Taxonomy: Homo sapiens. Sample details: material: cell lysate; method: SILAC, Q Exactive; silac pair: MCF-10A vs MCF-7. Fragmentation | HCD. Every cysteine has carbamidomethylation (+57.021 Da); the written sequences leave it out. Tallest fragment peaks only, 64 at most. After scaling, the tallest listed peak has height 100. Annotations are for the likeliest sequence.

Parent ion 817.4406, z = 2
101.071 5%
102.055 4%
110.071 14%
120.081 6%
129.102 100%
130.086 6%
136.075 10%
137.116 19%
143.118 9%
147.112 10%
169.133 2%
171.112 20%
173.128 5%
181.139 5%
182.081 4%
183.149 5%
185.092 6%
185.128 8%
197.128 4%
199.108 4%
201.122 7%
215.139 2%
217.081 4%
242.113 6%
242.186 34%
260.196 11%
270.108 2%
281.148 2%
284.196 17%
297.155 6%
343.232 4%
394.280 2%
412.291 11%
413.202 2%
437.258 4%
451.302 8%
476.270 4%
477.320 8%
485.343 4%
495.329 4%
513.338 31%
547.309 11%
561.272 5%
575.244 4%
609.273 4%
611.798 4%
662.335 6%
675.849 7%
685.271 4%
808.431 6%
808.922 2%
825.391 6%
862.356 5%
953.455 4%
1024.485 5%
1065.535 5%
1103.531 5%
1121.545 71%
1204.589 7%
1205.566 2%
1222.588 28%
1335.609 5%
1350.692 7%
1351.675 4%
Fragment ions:
m/z 147.112: y1 +K
m/z 260.196: y2 +L
m/z 476.270: y4 +SE
m/z 547.309: y5 +A
m/z 662.335: y6 +D
m/z 825.391: y7 +Y
m/z 413.202: y7^2+
m/z 953.455: y8 +Q
m/z 1024.485: y9 +A
m/z 1121.545: y10 +P
m/z 561.272: y10^2+
m/z 1222.588: y11 +T
m/z 611.798: y11^2+
m/z 1350.692: y12 +K
m/z 675.849: y12^2+
m/z 171.112: b2 +GL
m/z 284.196: b3 +L
m/z 412.291: b4 +K
m/z 513.338: b5 +T
m/z 129.102: y1-H2O
m/z 130.086: y1-NH3
m/z 242.186: y2-H2O
m/z 1103.531: y10-H2O
m/z 1204.589: y11-H2O
m/z 1205.566: y11-NH3
m/z 394.280: b4-H2O
m/z 495.329: b5-H2O
m/z 143.118: a2
m/z 485.343: a5
m/z 808.431: parent-H2O^2+
m/z 808.922: parent-NH3^2+
m/z 199.108: internal TP
m/z 217.081: internal SE
m/z 297.155: internal PAQ
m/z 343.232: internal LKT
m/z 575.244: internal PAQYD
m/z 101.071: imm Q
m/z 102.055: imm E
m/z 136.075: imm Y
First choice: GLLKTPAQYDASELK (99%)
Modifications: none | Molecular formula: C73H120N18O24 | Calculated mass: 1632.8723 Da | Mass error: -3.4 ppm | Explained intensity: 77% | Bonds covered: 12 of 14 | Observed mass: 1632.867 Da | Order not fixed by the main ion series: G1-L2, S12-E13